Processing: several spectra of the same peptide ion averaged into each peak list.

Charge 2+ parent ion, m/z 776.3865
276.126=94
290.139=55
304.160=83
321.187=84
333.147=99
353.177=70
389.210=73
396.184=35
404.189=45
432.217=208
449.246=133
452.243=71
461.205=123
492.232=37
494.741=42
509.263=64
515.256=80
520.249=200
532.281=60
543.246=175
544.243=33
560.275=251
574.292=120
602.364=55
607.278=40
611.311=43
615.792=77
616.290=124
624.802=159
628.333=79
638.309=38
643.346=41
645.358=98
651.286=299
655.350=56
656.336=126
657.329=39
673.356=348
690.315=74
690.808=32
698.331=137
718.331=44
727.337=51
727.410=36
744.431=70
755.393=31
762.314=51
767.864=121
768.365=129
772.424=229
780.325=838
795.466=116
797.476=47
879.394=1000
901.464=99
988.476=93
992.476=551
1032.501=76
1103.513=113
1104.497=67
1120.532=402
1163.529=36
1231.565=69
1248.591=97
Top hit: VGFQQLVEMMVDR
Estimated probability: 99%
Mods: none
Monoisotopic mass: 1550.7585 Da
Cleavages seen: 10 of 12
Explained peaks: {"276.126": "internal-FQ", "290.139": "y2", "304.160": "b3", "333.147": "internal-GFQ", "389.210": "y3", "404.189": "internal-FQQ", "432.217": "b4", "461.205": "internal-GFQQ", "520.249": "y4", "532.281": "a5", "543.246": "b5-17", "544.243": "b5-17 iso1", "560.275": "b5", "615.792": "y10-18^2", "616.290": "y10-17^2", "624.802": "y10^2", "645.358": "a6", "651.286": "y5", "655.350": "b6-18", "656.336": "b6-17", "657.329": "b6-17 iso1", "673.356": "b6", "698.331": "y11^2", "718.331": "y12-17^2", "744.431": "a7", "755.393": "b7-17", "762.314": "y6-18", "767.864": "precursor-17^2", "768.365": "precursor-17^2 iso1", "772.424": "b7", "780.325": "y6", "879.394": "y7", "901.464": "b8", "992.476": "y8", "1032.501": "b9", "1103.513": "y9-17", "1120.532": "y9", "1231.565": "y10-17", "1248.591": "y10"}

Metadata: The sample derives from Zea mays. Peptides were fragmented with CID.